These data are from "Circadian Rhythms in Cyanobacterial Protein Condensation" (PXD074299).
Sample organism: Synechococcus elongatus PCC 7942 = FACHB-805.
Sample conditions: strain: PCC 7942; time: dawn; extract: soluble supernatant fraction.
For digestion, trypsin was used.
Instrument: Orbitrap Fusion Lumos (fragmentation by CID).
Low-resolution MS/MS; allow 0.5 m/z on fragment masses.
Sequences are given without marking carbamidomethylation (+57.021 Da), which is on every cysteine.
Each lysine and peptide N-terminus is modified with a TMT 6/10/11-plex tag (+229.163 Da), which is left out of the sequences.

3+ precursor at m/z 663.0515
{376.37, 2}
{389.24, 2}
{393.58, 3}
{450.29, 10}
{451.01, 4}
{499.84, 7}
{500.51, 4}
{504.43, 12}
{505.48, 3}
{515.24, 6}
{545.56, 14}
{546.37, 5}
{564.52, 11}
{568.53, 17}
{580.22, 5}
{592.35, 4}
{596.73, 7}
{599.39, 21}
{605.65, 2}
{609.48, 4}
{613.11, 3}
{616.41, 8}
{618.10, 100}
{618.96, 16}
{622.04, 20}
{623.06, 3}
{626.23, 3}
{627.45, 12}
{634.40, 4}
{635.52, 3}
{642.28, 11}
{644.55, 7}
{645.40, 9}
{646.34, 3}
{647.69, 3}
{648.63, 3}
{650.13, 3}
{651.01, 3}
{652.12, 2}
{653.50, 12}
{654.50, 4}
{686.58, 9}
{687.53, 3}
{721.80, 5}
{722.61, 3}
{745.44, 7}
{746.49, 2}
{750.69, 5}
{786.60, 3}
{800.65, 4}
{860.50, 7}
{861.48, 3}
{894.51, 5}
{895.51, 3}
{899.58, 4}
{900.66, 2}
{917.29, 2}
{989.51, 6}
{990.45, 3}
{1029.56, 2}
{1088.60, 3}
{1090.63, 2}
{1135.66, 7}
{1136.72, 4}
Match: RTLSVLVEDEAGVLTR
Assignment confidence: near certain
Matched intensity: 29%; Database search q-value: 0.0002; Neutral mass: 1986.133 Da
Ions assigned: {"389.24": "y3", "450.29": "b6^2", "564.52": "b8^2", "599.39": "y6-NH3", "616.41": "y6", "622.04": "b9^2", "642.28": "y12-NH3^2 or y12-H2O^2", "651.01": "y12^2", "686.58": "b10^2", "745.44": "y7", "746.49": "y7 M+1", "786.60": "b5", "860.50": "y8", "861.48": "y8 M+1", "899.58": "b6", "900.66": "b6 M+1", "989.51": "y9", "990.45": "y9 M+1", "1088.60": "y10"}